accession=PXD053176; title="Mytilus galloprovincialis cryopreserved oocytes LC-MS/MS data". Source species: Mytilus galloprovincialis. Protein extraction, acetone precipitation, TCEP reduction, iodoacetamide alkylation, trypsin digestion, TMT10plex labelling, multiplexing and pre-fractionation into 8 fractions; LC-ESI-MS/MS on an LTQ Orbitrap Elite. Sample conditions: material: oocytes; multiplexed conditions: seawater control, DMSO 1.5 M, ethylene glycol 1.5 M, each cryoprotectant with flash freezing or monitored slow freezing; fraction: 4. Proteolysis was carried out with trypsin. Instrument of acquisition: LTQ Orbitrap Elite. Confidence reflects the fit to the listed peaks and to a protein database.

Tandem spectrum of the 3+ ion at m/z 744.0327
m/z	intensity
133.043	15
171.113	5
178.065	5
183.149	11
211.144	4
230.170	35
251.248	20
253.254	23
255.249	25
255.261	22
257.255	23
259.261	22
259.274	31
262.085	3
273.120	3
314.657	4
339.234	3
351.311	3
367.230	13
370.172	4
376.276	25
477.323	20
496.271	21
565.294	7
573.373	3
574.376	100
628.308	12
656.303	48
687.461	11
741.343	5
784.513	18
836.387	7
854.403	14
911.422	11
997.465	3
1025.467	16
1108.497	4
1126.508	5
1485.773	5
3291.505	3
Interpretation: (tmt)-HEC(cam)PTGNTC(cam)C(cam)PLPTK(tmt)
Est. probability: 0.99
Mods: a TMT 6/10/11-plex tag on the N-terminus, carbamidomethylation on C3, carbamidomethylation on C9, carbamidomethylation on C10 and a TMT 6/10/11-plex tag on K15; Molecular formula: C87[13C]8H154N24[15N]2O29S3; Calculated monoisotopic mass: 2229.0746 Da; Share of listed intensity explained: 66%; Cleavages seen: 12 of 14; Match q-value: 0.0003; Order not fixed by the main ion series: P4-T5
Ions assigned:
  133.043 immonium C(cam)
  183.149 internal-PL-CO
  211.144 internal-PL
  230.170 intact tag
  262.085 internal-TC(cam)
  273.120 internal-TGN
  339.234 a1+
  367.230 b1+
  370.172 internal-PTGN
  376.276 y1+
  477.323 y2+
  496.271 b2+
  574.376 y3+
  628.308 a3+
  656.303 b3+
  687.461 y4+
  784.513 y5+
  836.387 b5-H2O+
  854.403 b5+
  911.422 b6+
  1025.467 b7+
  1108.497 b8-H2O+
  1126.508 b8+